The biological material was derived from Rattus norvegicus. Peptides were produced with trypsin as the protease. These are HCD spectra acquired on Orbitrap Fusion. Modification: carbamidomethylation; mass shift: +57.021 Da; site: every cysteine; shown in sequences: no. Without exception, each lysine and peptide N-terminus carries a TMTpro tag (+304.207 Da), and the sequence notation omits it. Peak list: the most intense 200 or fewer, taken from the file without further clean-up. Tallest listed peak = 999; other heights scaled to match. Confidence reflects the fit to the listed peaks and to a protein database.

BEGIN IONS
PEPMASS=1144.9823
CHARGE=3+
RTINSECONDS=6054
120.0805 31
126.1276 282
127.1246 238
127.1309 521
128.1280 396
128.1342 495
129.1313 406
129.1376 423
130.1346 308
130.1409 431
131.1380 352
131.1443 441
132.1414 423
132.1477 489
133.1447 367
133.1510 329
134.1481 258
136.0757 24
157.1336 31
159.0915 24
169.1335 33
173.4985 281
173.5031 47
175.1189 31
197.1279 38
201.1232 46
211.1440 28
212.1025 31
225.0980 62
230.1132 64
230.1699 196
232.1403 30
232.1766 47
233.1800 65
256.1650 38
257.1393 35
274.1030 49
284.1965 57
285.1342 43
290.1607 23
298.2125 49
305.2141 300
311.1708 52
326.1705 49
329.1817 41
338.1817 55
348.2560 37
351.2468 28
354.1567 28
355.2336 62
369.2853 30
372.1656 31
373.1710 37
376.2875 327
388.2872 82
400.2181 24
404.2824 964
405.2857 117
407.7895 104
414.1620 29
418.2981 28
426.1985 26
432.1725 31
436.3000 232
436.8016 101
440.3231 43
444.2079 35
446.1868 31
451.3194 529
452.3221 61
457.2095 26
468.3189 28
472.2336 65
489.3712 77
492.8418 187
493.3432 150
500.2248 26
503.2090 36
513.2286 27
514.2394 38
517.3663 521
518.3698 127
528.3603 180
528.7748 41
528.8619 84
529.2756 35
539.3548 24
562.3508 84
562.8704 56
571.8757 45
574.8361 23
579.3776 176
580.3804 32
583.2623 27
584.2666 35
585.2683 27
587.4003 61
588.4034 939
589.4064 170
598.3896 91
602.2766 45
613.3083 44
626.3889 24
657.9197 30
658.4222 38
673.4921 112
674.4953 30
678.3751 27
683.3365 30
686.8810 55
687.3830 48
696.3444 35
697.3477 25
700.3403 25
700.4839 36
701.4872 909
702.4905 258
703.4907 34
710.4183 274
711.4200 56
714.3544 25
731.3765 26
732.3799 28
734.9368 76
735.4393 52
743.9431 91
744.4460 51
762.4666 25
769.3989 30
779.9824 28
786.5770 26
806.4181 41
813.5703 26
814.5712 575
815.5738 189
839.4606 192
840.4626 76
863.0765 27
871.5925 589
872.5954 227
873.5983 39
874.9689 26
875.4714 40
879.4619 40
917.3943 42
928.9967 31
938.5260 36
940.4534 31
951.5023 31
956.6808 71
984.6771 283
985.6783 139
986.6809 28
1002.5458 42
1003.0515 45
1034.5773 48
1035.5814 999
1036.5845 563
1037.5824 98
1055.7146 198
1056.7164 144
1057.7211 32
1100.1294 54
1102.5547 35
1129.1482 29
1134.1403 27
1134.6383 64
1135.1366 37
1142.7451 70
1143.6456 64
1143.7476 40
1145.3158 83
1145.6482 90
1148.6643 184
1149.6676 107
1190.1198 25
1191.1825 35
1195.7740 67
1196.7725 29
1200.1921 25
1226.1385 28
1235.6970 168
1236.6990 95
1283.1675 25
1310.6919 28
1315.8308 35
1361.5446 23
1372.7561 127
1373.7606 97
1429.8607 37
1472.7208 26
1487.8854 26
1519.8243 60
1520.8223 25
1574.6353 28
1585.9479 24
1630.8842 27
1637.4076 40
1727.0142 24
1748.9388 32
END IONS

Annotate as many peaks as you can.
  451.3194 y_1 +K
  579.3776 y_2 +Q
  710.4183 y_3 +M
  839.4606 y_4 +E
  938.5260 y_5 +V
  1035.5814 y_6 +P
  1148.6643 y_7 +L
  574.8361 y_7 2+
  1235.6970 y_8 +S
  1372.7561 y_9 +H
  686.8810 y_9 2+
  1519.8243 y_10 +F
  1748.9388 y_12 +TQ
  874.9689 y_12 2+
  1002.5458 y_15 2+ +GVV
  404.2824 b_1 +V
  517.3663 b_2 +I
  588.4034 b_3 +A
  701.4872 b_4 +L
  814.5712 b_5 +I
  871.5925 b_6 +G
  984.6771 b_7 +I
  1055.7146 b_8 +A
  1142.7451 b_9 +S
  1429.8607 b_12 +ATD
  1585.9479 b_14 +GV
  562.3508 y_2-NH3
  678.3751 y_9-NH3 2+
  1195.7740 b_10-H2O
  1134.1403 b_20-H2O 2+
  1134.6383 b_20-NH3 2+
  1191.1825 b_21-NH3 2+
  376.2875 a_1
  489.3712 a_2
  673.4921 a_4
  786.5770 a_5
  956.6808 a_7
  169.1335 int PV-CO
  197.1279 int PV
  201.1232 int VT
  211.1440 int LP
  212.1025 int TQ-H2O
  225.0980 int HS
  230.1132 int TQ
  256.1650 int GVV
  257.1393 int FH-CO
  274.1030 int TDG
  284.1965 int LIG
  285.1342 int FH
  298.2125 int IAL
  311.1708 int VTQ-H2O
  326.1705 int PVE
  329.1817 int VTQ
  338.1817 int HSL
  354.1567 int FHS-H2O
  355.2336 int ALIG
  372.1656 int FHS
  373.1710 int TDGV
  457.2095 int PVEM
  500.2248 int QFHS
  514.2394 int TQFH
  585.2683 int PVEMQ
  120.0805 F immonium
  305.2141 tag ion
  126.1276 tag reporter
  127.1246 tag reporter
  127.1309 tag reporter
  128.1280 tag reporter
  128.1342 tag reporter
  129.1313 tag reporter
  129.1376 tag reporter
  130.1346 tag reporter
  130.1409 tag reporter
  131.1380 tag reporter
  131.1443 tag reporter
  132.1414 tag reporter
  132.1477 tag reporter
  133.1447 tag reporter
  133.1510 tag reporter
  134.1481 tag reporter
  405.2857 b_1 isotope
  452.3221 y_1 isotope
  518.3698 b_2 isotope
  580.3804 y_2 isotope
  589.4064 b_3 isotope
  674.4953 a_4 isotope
  687.3830 y_9 2+ isotope
  702.4905 b_4 isotope
  703.4907 b_4 2nd isotope
  711.4200 y_3 isotope
  815.5738 b_5 isotope
  840.4626 y_4 isotope
  872.5954 b_6 isotope
  873.5983 b_6 2nd isotope
  875.4714 y_12 2+ isotope
  985.6783 b_7 isotope
  986.6809 b_7 2nd isotope
  1003.0515 y_15 2+ isotope
  1036.5845 y_6 isotope
  1037.5824 y_6 2nd isotope
  1056.7164 b_8 isotope
  1057.7211 b_8 2nd isotope
  1135.1366 b_20-NH3 2+ isotope
  1143.7476 b_9 isotope
  1149.6676 y_7 isotope
  1196.7725 b_10-H2O isotope
  1236.6990 y_8 isotope
  1373.7606 y_9 isotope
  1520.8223 y_10 isotope

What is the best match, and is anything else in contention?
VIALIGIASATDGVVTQFHSLPVEMQK
Reliability: 99%

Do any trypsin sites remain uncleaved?
Missed cleavages: none.